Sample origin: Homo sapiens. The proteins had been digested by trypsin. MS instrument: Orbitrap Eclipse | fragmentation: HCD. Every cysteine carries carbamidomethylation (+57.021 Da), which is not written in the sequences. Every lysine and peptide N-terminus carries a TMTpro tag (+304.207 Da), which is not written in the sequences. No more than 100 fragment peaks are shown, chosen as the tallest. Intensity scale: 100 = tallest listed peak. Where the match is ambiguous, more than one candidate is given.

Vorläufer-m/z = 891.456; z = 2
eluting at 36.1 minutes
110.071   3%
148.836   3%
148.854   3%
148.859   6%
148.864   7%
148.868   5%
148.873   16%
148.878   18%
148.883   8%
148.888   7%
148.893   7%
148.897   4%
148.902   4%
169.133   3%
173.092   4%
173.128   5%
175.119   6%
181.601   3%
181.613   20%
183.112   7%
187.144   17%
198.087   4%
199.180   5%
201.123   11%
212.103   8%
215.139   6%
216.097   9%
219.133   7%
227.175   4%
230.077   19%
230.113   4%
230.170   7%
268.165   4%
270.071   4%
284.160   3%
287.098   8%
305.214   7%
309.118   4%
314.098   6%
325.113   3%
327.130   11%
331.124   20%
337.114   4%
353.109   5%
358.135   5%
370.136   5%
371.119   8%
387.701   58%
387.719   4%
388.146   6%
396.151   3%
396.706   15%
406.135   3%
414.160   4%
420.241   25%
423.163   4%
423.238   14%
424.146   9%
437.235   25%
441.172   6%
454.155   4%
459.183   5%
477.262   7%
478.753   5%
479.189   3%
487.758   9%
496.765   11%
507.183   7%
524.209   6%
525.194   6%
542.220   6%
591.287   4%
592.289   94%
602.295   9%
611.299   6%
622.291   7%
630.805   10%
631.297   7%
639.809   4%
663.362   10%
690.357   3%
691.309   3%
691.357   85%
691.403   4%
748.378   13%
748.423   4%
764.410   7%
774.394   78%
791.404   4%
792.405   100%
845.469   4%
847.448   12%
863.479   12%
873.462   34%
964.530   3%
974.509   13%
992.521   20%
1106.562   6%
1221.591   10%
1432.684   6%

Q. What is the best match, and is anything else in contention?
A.
1) DGDVTVTNDGATILS (confidence 99%)

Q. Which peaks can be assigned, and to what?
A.
173.092	internal-AT
187.144	internal-TI-CO
198.087	internal-TN-H2O
199.180	internal-IL-CO
201.123	y2-H2O
212.103	internal-GAT-H2O
215.139	internal-TI
216.097	internal-TN
219.133	y2
227.175	internal-IL
230.077	internal-ND
230.113	internal-GAT
287.098	internal-NDG
305.214	tag ion
331.124	internal-TND
358.135	internal-NDGA
388.146	internal-TNDG
420.241	b1
477.262	b2
592.289	b3
663.362	a4
691.357	b4
764.410	a5
774.394	b5-H2O
792.405	b5
873.462	b6-H2O
964.530	a7
974.509	b7-H2O
992.521	b7
1106.562	b8
1221.591	b9
1432.684	b12-H2O

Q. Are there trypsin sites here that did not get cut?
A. It has none.